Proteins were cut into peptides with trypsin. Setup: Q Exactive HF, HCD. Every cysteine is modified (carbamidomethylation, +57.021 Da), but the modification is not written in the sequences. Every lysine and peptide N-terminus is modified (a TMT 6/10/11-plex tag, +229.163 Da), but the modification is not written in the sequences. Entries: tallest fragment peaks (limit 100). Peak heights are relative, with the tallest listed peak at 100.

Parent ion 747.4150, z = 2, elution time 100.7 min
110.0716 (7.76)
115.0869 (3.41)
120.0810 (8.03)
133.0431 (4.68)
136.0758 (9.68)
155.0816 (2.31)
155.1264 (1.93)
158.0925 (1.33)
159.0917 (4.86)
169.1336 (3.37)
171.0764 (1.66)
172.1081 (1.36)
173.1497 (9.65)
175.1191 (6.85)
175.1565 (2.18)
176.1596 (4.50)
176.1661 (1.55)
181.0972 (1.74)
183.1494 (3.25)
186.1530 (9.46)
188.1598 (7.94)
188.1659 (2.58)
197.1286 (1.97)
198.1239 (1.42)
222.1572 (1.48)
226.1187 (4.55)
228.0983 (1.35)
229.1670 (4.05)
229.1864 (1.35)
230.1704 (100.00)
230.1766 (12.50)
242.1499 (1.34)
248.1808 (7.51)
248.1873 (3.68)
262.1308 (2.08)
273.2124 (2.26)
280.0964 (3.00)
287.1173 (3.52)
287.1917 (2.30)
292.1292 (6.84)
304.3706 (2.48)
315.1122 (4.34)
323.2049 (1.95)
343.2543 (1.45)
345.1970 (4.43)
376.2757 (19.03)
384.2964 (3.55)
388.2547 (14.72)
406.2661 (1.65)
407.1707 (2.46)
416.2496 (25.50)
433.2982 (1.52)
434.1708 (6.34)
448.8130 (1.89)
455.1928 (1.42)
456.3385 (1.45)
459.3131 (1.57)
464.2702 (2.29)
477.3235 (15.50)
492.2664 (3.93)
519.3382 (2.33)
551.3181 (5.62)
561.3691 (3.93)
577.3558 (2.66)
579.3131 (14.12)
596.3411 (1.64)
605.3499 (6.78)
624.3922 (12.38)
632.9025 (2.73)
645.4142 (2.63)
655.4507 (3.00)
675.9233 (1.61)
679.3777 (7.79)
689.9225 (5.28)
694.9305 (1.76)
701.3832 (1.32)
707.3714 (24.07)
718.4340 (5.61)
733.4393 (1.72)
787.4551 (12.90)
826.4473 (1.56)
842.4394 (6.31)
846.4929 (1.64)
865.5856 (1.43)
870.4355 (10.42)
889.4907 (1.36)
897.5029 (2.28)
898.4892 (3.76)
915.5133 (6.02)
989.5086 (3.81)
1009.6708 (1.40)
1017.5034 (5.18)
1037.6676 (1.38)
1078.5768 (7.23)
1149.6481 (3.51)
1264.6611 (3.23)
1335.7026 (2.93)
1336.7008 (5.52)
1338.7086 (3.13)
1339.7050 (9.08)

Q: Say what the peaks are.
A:
120.0810	immonium F
136.0758	immonium Y
159.0917	immonium W
230.1704	whole tag
376.2757	y1+
388.2547	a1+
416.2496	b1+
455.1928	YQY internal
459.3131	y2-H2O+
477.3235	y2+
551.3181	a2+
579.3131	b2+
624.3922	y3+
679.3777	a3+
707.3714	b3+
787.4551	y4+
842.4394	a4+
870.4355	b4+
897.5029	y5-H2O+
898.4892	y5-NH3+
915.5133	y5+
989.5086	a5+
1017.5034	b5+
1078.5768	y6+

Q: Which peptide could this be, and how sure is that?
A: {"WYQYFTK": "99%"}

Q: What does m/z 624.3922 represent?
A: The peak at m/z 624.3922 belongs to y3+, i.e. the last 3 residues (FTK), charge 1+.